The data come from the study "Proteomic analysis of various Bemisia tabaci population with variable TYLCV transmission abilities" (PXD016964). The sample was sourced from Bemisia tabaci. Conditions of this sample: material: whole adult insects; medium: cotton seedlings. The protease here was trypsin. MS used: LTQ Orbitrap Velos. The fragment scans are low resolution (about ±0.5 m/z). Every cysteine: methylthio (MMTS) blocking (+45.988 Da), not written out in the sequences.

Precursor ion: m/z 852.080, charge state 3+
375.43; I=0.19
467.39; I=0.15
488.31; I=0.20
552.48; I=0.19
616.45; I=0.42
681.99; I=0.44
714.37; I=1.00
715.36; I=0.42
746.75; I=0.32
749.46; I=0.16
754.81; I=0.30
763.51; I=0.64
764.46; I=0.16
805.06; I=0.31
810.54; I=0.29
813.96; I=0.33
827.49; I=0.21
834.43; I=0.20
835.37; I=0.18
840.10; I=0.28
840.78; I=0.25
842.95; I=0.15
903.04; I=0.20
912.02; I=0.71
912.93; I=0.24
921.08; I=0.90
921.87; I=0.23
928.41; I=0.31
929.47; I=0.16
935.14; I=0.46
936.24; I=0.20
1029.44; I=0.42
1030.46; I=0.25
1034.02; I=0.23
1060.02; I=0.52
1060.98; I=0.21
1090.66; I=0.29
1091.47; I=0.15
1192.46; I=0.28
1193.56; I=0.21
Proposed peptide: YGTNPHQHPAQMYTTLPELPMK
Confidence: near certain
Alternative assignments: none
Elemental formula: C114H172N30O33S2
Theoretical neutral mass: 2553.2145 Da
Bonds covered: 11 of 21
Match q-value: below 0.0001
Protein's organism: Bemisia tabaci
Precursor neutral mass: 2553.218 Da
Order taken from the database: Y1-N4, P5-H8, P9-A10, P17-E18, P20-K22
Annotation:
- 714.37: y6
- 921.08: b16²⁺
- 912.02: b16-H2O²⁺
- 763.51: b13²⁺
- 1060.02: y18²⁺
- 935.14: b8
- 681.99: b12²⁺
- 715.36: y6 13C
- 1029.44: y9
- 616.45: b11²⁺
- 813.96: b14²⁺
- 928.41: y8
- 810.54: y14²⁺
- 1090.66: b19²⁺
- 1192.46: y10
- 1030.46: y9 13C
- 1034.02: b18²⁺
- 827.49: y7
- 1193.56: y10 13C
- 488.31: y4
- 936.24: b8 13C
- 552.48: b10²⁺
- 929.47: y8 13C